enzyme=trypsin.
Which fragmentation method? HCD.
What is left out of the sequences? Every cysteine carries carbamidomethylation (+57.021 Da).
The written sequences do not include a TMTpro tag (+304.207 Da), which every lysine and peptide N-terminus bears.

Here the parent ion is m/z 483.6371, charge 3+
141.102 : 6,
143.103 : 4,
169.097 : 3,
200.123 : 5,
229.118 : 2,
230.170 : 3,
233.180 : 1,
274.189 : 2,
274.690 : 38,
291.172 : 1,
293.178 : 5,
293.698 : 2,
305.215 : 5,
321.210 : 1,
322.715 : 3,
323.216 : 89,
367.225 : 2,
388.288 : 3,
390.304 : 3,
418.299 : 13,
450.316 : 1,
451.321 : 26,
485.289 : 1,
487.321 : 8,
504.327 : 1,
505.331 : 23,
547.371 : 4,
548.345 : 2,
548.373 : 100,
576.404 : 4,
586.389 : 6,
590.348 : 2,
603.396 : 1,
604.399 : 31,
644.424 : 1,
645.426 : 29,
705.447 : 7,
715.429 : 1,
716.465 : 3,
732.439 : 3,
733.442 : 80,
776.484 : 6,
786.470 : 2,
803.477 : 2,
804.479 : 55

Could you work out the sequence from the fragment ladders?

The uncharged mass of the precursor at m/z 483.6371 (3+) is 1447.889 Da.

y ions read from the C-terminal end; the starting point is water plus a proton (19.018):
y1 451.321: +432.303 = K(+304.21)
y2 548.373: +97.052 = P
y3 645.426: +97.053 = P
y4 716.465: +71.039 = A
Interval from the last y ion to the full peptide (MH+): 732.43 = an unassigned stretch

b series read N-terminus first; origin at a proton (1.007):
b1 418.299: +417.292 = L/I with the terminal +304.21
b2 505.331: +87.032 = S
b3 604.399: +99.068 = V
b4 733.442: +129.043 = E
b5 804.479: +71.037 = A
The whole peptide (MH+ - H2O) lies 626.41 above the last b ion, matching an unassigned stretch

Matched peptide: LSVEAPPK. Calculated mass: 1447.890 Da. The steps do not tell L from I, so the letters chosen there are not shown by the ladders.

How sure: 0.99
Peak annotations: y2 at 548.373 | y3^2+ at 323.216 | b4 at 733.442 | b5 at 804.479 | y2^2+ at 274.690 | b3 at 604.399 | y3 at 645.426 | y1 at 451.321 | b2 at 505.331 | b1 at 418.299 | b2-H2O at 487.321 | a4 at 705.447 | a5 at 776.484 | b3-H2O at 586.389 | internal AP-CO at 141.102 | intact tag at 305.215 | a3 at 576.404 | a1 at 390.304 | internal AP at 169.097 | y4 at 716.465 | internal VE at 229.118 | b5-H2O at 786.470 | b4-H2O at 715.429